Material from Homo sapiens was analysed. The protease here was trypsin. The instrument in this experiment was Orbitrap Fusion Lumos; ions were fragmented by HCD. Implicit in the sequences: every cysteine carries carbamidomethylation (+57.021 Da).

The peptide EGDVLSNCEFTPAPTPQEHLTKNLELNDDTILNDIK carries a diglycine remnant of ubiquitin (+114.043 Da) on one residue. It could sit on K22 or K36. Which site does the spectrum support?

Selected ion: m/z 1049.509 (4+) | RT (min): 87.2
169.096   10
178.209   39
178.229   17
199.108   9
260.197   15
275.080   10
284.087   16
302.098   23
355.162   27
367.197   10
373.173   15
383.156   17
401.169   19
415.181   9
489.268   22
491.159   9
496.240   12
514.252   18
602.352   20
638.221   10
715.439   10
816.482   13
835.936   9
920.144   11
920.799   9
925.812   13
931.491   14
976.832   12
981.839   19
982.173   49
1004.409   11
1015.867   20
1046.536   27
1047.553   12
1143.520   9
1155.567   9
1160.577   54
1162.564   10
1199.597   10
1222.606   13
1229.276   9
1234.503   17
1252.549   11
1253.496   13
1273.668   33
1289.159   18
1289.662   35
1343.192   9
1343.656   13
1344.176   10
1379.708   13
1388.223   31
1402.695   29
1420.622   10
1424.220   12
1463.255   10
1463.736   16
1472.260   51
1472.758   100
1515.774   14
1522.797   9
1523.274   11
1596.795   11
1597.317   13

y9 at 1046.536, y11 at 1273.668 and y12 at 1402.695 will fit K22 but will not fit K36. Modified at K22: EGDVLSNCEFTPAPTPQEHLTK[+114.0429]NLELNDDTILNDIK.

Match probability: 99%
Peak labels: 260.197 [y2] | 489.268 [y4] | 602.352 [y5] | 715.439 [y6] | 816.482 [y7] | 1046.536 [y9] | 1160.577 [y10] | 1273.668 [y11] | 1402.695 [y12] | 1515.774 [y13] | 1289.159 [y21++] | 1388.223 [y23++] | 925.812 [y23+++] | 1472.260 [y25++] | 981.839 [y25+++] | 1522.797 [y26++] | 302.098 [b3] | 401.169 [b4] | 514.252 [b5] | 1004.409 [b9] | 1420.622 [b13] | 1379.708 [y23-NH3++] | 1463.255 [y25-H2O++] | 1463.736 [y25-NH3++] | 284.087 [b3-H2O] | 383.156 [b4-H2O] | 496.240 [b5-H2O] | 1234.503 [b11-H2O] | 373.173 [a4] | 169.096 [int. PA] | 199.108 [int. TP] | 275.080 [int. NC] | 355.162 [int. PQE] | 367.197 [int. TPAP] | 491.159 [int. SNCE] | 982.173 [y25+++ isotope] | 1289.662 [y21++ isotope] | 1472.758 [y25++ isotope]